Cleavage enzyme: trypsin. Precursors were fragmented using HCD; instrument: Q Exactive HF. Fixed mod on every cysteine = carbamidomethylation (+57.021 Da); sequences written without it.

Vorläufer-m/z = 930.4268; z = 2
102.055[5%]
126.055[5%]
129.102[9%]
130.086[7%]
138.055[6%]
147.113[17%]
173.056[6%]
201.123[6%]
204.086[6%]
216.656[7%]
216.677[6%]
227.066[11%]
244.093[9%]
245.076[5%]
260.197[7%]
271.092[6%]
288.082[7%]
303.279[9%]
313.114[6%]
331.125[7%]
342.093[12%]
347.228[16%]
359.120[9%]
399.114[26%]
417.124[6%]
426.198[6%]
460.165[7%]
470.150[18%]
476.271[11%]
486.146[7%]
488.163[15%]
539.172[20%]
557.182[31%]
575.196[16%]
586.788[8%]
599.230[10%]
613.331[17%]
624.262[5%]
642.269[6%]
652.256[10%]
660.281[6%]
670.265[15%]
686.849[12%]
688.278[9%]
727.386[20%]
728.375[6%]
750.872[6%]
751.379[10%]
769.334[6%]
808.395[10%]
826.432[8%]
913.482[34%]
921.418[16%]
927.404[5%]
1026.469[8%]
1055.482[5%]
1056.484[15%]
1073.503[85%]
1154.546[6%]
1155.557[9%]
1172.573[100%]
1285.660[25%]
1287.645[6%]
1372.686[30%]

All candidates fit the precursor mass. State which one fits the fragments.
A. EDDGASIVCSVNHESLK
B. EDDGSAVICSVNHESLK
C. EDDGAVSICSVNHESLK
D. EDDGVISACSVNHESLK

Final answer: A, EDDGASIVCSVNHESLK. Matched b and y fragment ions: 20 for A, 15 for B, 16 for C and 13 for D.

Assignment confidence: 0.99
Labelled peaks:
147.113: y1
260.197: y2
347.228: y3
476.271: y4
613.331: y5
826.432: y7
913.482: y8
1073.503: y9
1172.573: y10
586.788: y10++
1285.660: y11
1372.686: y12
686.849: y12++
750.872: y14++
808.395: y15++
245.076: b2
417.124: b4
488.163: b5
575.196: b6
688.278: b7
129.102: y1-H2O
130.086: y1-NH3
1055.482: y9-H2O
1056.484: y9-NH3
1155.557: y10-NH3
227.066: b2-H2O
342.093: b3-H2O
399.114: b4-H2O
470.150: b5-H2O
557.182: b6-H2O
670.265: b7-H2O
769.334: b8-H2O
102.055: a1
460.165: a5
660.281: a7
921.418: p-H2O++
173.056: int(DG)
201.123: int(SI)
244.093: int(DGA)
288.082: int(DDG)
331.125: int(DGAS)
359.120: int(DDGA)
751.379: y14++ M+1